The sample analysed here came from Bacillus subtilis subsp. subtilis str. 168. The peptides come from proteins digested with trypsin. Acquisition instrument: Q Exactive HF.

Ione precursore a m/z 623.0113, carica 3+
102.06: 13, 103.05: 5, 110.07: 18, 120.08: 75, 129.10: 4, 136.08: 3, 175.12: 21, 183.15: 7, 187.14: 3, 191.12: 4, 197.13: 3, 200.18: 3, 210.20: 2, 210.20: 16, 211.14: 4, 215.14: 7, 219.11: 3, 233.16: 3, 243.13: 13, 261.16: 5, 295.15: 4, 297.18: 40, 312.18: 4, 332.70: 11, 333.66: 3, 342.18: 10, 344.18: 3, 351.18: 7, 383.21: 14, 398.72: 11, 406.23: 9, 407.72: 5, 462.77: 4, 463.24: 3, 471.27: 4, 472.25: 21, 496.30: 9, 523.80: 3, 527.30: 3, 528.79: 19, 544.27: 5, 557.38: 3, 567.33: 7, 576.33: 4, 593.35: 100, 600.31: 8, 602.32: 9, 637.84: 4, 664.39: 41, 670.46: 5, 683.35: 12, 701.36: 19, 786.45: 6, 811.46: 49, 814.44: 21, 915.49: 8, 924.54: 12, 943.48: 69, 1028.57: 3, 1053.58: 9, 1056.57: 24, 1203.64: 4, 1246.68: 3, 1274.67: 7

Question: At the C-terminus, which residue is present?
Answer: Arginine, R.

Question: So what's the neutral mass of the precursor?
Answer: It comes to 1866.012 Da, via (m/z − 1.00728) × 3.

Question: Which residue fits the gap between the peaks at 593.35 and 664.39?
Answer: Between the peaks lies a gap of 71.04, matching alanine (A), for which the residue mass is 71.04.

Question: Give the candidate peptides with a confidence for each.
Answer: RISNETLEIFAPLAHR
Certainty: secure, 99%

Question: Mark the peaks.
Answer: 102.06 immonium E, 110.07 immonium H, 120.08 immonium F, 175.12 y1, 183.15 internal PL-CO, 187.14 internal TL-CO, 191.12 internal FA-CO, 197.13 internal TL-H2O, 211.14 internal PL, 215.14 internal TL, 219.11 internal FA, 233.16 internal IF-CO, 243.13 internal LE, 261.16 internal IF, 295.15 y2-NH3, 297.18 y5++, 312.18 y2, 332.70 y6++, 342.18 b6-H2O++, 344.18 internal ETL, 351.18 b6++, 383.21 y3, 398.72 b7-H2O++, 406.23 y7++, 407.72 b7++, 462.77 y8++, 463.24 b8-H2O++, 471.27 b4, 472.25 b8++, 496.30 y4, 527.30 y9++, 528.79 b9++, 576.33 y5-NH3, 593.35 y5, 600.31 b5, 602.32 b10++, 637.84 b11++, 664.39 y6, 683.35 b6-H2O, 701.36 b6, 786.45 a7, 811.46 y7, 814.44 b7, 915.49 a8, 924.54 y8, 943.48 b8, 1028.57 a9, 1053.58 y9, 1056.57 b9, 1203.64 b10, 1246.68 a11, 1274.67 b11

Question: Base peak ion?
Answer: The ion at m/z 593.35 is y5, corresponding to the last 5 residues (PLAHR), charge 1+.

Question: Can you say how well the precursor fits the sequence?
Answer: The calculated m/z equals 623.0110; accordingly, the error equals +0.5 ppm.

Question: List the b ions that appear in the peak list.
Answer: b4, b5, b6, b7, b8, b9, b10 and b11.